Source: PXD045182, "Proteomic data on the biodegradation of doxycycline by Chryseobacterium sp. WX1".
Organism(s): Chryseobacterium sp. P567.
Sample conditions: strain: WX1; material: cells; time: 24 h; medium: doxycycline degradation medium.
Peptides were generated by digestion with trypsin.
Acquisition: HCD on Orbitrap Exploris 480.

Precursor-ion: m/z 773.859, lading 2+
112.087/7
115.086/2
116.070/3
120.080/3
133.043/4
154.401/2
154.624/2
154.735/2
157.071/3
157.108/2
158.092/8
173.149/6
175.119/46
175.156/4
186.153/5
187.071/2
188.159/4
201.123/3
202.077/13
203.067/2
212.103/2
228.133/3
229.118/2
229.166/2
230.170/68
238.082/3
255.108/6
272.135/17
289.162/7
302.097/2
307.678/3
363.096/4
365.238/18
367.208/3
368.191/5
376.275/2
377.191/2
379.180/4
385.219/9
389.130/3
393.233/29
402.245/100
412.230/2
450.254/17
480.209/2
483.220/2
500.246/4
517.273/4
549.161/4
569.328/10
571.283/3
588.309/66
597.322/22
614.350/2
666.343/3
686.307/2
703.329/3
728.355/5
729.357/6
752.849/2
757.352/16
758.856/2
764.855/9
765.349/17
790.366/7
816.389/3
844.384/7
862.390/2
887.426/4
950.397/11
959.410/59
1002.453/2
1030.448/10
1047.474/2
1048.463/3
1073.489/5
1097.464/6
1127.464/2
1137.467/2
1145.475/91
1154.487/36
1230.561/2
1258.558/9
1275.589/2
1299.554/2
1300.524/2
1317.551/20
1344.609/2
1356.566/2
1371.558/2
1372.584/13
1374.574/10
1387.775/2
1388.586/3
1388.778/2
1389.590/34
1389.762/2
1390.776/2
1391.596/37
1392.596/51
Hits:
1. (tmt)-YGFC(cam)SDADLNR (confidence 99%)
Mods: a TMT 6/10/11-plex tag on the N-terminus and carbamidomethylation on C4; Elemental formula: C63[13C]4H100N17[15N]O22S; Calculated monoisotopic mass: 1545.7085 Da; Matched intensity: 72%; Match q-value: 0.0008; Source protein: Carboxypeptidase regulatory-like domain-containing protein (EU348_19795, A0A411DSG3); Residues: 219-229; Observed mass: 1545.703 Da
Labelled peaks:
mz,ion
112.087,immonium R-NH3
120.080,immonium F
133.043,immonium C(cam)
157.108,y1-H2O
158.092,y1-NH3
175.119,y1
187.071,int DA
201.123,int DL-CO
203.067,int SD
228.133,int LN
229.118,int DL
230.170,intact tag
272.135,y2-NH3
289.162,y2
302.097,int DAD
363.096,int C(cam)SD
365.238,a1
385.219,y3-NH3
389.130,int SDAD
393.233,b1
402.245,y3
450.254,b2
500.246,y4-NH3
517.273,y4
569.328,a3
571.283,y5-NH3
588.309,y5
597.322,b3
686.307,y6-NH3
703.329,y6
729.357,a4
757.352,b4
764.855,prec-H2O++
765.349,prec-NH3++
790.366,y7
816.389,a5
844.384,b5
950.397,y8
959.410,b6
1002.453,a7
1030.448,b7
1097.464,y9
1127.464,b8-H2O
1137.467,y10-NH3
1145.475,b8
1154.487,y10
1230.561,a9
1258.558,b9